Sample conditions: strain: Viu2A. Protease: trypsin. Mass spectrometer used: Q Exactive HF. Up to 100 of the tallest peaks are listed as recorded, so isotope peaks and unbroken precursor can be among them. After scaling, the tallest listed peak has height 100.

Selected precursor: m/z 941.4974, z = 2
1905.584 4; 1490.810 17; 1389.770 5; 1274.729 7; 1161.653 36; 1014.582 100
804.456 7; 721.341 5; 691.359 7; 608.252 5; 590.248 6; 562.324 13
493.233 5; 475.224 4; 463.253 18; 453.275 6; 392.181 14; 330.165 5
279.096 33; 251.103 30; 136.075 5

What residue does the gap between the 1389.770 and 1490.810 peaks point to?
Taking the difference yields 101.040, in agreement with threonine (T), residue mass 101.048.

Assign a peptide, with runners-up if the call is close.
DYLTDLFPILEVGTSAK
Chance of being right: 0.99

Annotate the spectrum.
1014.582: y10
1161.653: y11
279.096: b2
251.103: a2
463.253: y5
1490.810: y14
392.181: b3
562.324: y6
1274.729: y12
804.456: y8
691.359: y7
590.248: b5-H2O
453.275: int. PILE
493.233: b4
330.165: int. LTD
721.341: b6
608.252: b5
1389.770: y13
136.075: immonium Y
475.224: b4-H2O

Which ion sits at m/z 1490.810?
mz=1490.810; ion=y14; description=the last 14 residues (TDLFPILEVGTSAK), charge 1+